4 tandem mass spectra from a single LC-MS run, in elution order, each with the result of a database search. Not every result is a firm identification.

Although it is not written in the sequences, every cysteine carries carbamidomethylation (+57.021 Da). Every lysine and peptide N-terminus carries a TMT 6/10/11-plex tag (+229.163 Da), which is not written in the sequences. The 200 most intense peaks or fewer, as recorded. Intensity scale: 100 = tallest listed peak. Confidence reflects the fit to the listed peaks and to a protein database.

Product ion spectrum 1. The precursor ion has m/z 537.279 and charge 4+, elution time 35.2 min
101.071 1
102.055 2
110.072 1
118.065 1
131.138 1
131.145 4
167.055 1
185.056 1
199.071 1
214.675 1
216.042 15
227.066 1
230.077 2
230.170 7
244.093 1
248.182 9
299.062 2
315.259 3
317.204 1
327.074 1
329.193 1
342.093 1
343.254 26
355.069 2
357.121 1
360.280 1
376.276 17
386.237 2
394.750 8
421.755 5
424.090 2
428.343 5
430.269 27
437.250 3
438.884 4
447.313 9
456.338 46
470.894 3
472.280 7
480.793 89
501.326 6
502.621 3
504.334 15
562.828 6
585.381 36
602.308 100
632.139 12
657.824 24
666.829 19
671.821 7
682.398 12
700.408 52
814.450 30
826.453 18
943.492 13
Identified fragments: [(376.28, "y1+"), (447.31, "y2+"), (504.33, "y3+"), (394.75, "y5++"), (430.27, "y6++"), (480.79, "y7++"), (602.31, "y8++"), (666.83, "y9++"), (343.25, "b1+"), (456.34, "b2+"), (585.38, "b3+"), (700.41, "b4+"), (814.45, "b5+"), (943.49, "b6+"), (386.24, "y5-NH3++"), (421.76, "y6-NH3++"), (472.28, "y7-NH3++"), (657.82, "y9-H2O++"), (682.40, "b4-H2O+"), (315.26, "a1+"), (428.34, "a2+"), (230.08, "int(DN)"), (244.09, "int(NE)"), (329.19, "int(TAR)"), (101.07, "immonium Q"), (102.06, "immonium E"), (216.04, "immonium Y(ph)"), (230.17, "intact tag"), (131.14, "reporter"), (131.15, "reporter")]
Peptide: LIEDNEY(ph)TARQGAK [95%]
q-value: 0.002
Precursor neutral mass: 2145.087 Da

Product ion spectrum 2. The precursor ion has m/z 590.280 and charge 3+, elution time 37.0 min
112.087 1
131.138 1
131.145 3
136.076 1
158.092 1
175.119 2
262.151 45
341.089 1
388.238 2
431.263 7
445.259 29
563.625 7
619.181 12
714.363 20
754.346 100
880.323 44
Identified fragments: [(175.12, "y1+"), (262.15, "y2+"), (880.32, "y6+"), (388.24, "b4++"), (445.26, "b5++"), (754.35, "b9++"), (158.09, "y1-NH3+"), (341.09, "int(PY(ph))"), (619.18, "int(PY(ph)YD)"), (112.09, "immonium R-NH3"), (136.08, "immonium Y"), (131.14, "reporter"), (131.15, "reporter")]
Peptide: FLRENPY(ph)YDSR [45%]; or FLRENPYY(ph)DSR [40%]
Precursor neutral mass: 1767.818 Da

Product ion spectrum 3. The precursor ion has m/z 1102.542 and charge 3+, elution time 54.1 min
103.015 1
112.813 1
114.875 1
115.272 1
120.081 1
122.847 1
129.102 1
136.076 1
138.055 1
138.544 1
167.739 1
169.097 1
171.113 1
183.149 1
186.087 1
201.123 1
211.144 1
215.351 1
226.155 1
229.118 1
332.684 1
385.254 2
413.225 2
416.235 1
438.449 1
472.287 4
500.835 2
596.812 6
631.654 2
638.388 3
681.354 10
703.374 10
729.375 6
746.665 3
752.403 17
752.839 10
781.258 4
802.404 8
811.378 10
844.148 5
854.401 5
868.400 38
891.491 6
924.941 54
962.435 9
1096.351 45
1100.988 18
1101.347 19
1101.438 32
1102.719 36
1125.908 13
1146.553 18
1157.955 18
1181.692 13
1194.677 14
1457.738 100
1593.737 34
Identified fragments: [(385.25, "y3+"), (472.29, "y4+"), (802.40, "y7+"), (962.44, "y8+"), (1146.55, "y10+"), (1457.74, "y13+"), (729.38, "y13++"), (416.24, "b2+"), (681.35, "b4+"), (891.49, "b6+"), (596.81, "b9++"), (811.38, "b12++"), (868.40, "b13++"), (924.94, "b14++"), (752.84, "b11-H2O++"), (183.15, "int(PL-CO)"), (211.14, "int(PL)"), (136.08, "immonium Y")]
Peptide: ADHQPLTEASY(ph)VNLPTIALCNTDSPLR [85%]
Precursor neutral mass: 3304.604 Da

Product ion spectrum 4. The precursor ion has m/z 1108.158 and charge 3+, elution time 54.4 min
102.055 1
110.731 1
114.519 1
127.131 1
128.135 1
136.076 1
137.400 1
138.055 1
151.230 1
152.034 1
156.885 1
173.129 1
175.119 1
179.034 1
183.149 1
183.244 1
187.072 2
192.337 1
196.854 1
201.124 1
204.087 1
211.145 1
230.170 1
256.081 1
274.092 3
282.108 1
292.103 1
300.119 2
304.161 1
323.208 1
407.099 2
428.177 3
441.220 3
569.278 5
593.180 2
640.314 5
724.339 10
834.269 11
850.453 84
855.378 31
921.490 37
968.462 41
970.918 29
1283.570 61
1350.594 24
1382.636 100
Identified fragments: [(175.12, "y1+"), (304.16, "y2+"), (441.22, "y3+"), (569.28, "y4+"), (640.31, "y5+"), (850.45, "y7+"), (921.49, "y8+"), (1350.59, "y10+"), (970.92, "y15++"), (724.34, "b4+"), (855.38, "b5+"), (968.46, "b6+"), (1283.57, "b9+"), (1382.64, "b10+"), (183.15, "int(PL-CO)"), (187.07, "int(GE)"), (211.15, "int(PL)"), (282.11, "int(PSD-H2O)"), (300.12, "int(PSD)"), (407.10, "int(YY(ph))"), (428.18, "int(PSDQ)"), (593.18, "int(YY(ph)W)"), (834.27, "int(PSDQYY(ph))"), (102.06, "immonium E"), (136.08, "immonium Y"), (230.17, "intact tag"), (127.13, "reporter"), (128.14, "reporter")]
Peptide: SYEDMIGEEVPSDQYY(ph)WAPLAQHER [70%]; or SYEDMIGEEVPSDQY(ph)YWAPLAQHER [25%]
Precursor neutral mass: 3321.452 Da

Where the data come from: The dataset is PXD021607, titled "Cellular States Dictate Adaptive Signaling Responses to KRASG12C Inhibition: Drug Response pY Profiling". Sample source (organism): Homo sapiens. Sample details: material: KRAS G12C lung cancer cell lines; genotype: KRAS G12C; extract: phosphotyrosine peptide enrichment (anti-pY-1000 and IMAC). For digestion, trypsin was used. The mass spectrometer used for acquisition was Q Exactive.